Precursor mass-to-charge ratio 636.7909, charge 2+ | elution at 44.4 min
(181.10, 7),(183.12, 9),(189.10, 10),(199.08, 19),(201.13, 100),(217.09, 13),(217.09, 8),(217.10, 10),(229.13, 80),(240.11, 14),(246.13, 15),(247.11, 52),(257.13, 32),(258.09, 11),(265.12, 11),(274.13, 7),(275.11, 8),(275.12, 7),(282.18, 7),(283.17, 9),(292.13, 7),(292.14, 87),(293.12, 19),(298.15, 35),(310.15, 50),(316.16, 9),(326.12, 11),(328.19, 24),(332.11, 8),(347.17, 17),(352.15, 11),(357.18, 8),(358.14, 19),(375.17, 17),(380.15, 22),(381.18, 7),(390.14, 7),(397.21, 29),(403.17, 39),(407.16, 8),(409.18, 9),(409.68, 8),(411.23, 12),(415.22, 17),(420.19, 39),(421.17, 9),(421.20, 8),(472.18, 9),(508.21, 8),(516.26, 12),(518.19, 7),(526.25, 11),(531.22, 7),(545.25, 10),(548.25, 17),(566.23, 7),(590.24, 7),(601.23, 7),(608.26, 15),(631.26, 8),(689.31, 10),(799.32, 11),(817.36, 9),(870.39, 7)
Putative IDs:
1) DLVSEYQQYQ (probable, 90%)
Precursor error: +0.2 ppm | Cleavages seen: 3 of 9 | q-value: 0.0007
Peak labels: 292.13 (y2-H2O+), 293.12 (y2-NH3+), 310.15 (y2+), 328.19 (b3+), 397.21 (b4-H2O+), 415.22 (b4+), 420.19 (y3-H2O+), 421.17 (y3-NH3+), 526.25 (b5-H2O+), 548.25 (y4-H2O+), 689.31 (b6-H2O+), 817.36 (b7-H2O+)

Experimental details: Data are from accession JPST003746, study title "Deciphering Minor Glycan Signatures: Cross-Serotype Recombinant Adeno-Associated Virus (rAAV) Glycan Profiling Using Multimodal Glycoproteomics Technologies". rAAV preparations enriched with Urtica dioica lectin at protein level, optionally Asp-N digested and glycopeptides re-enriched with UDA; LC-MS/MS on timsTOF fleX for glycopeptide identification. Recorded for this sample: organism: adeno-associated virus (recombinant vector); strain: AAV serotype 5; material: purified recombinant AAV vector preparation. Cleaved with Asp-N. MS instrument: timsTOF fleX MALDI-2.